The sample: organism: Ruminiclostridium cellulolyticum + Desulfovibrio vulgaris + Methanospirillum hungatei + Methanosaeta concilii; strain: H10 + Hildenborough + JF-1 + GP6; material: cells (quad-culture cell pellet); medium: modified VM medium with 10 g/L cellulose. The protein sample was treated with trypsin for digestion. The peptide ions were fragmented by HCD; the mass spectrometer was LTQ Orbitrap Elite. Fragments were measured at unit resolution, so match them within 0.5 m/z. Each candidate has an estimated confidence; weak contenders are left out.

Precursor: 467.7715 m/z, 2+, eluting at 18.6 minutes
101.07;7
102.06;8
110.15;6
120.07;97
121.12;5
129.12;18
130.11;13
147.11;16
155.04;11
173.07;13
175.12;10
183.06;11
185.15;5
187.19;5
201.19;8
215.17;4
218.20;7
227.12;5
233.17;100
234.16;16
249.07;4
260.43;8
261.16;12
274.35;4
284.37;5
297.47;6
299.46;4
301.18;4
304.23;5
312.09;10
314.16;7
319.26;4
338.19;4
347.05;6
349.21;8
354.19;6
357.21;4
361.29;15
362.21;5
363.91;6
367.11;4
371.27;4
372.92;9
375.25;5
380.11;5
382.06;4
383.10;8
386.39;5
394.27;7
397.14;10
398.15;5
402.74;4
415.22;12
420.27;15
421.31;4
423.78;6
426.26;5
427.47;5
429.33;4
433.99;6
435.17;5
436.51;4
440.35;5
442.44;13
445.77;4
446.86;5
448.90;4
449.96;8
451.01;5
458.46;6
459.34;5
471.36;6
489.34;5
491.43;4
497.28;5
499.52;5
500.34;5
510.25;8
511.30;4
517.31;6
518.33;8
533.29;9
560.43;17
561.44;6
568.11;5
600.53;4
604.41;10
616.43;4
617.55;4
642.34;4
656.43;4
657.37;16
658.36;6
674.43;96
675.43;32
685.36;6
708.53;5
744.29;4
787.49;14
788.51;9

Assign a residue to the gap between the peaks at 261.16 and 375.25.
Taking the difference yields 114.09, in agreement with asparagine (N), residue mass 114.04.

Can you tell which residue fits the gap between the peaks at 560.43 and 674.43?
Gap 114.00: asparagine (N), residue mass 114.04.

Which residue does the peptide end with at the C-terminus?
That is lysine (K).

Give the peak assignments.
y1 +K (147.11); y3 +TI (361.29); y4 +Q (489.34); y5 +A (560.43); y6 +N (674.43); y7 +I (787.49); b2 +FI (261.16); b3 +N (375.25); y1-H2O (129.12); y4-H2O (471.36); y6-H2O (656.43); b3-H2O (357.21); a2 (233.17); b6-H2O or y6-NH3 (657.37); y3 13C (362.21); y5 13C (561.44)

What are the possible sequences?
FINAQTIK (99%)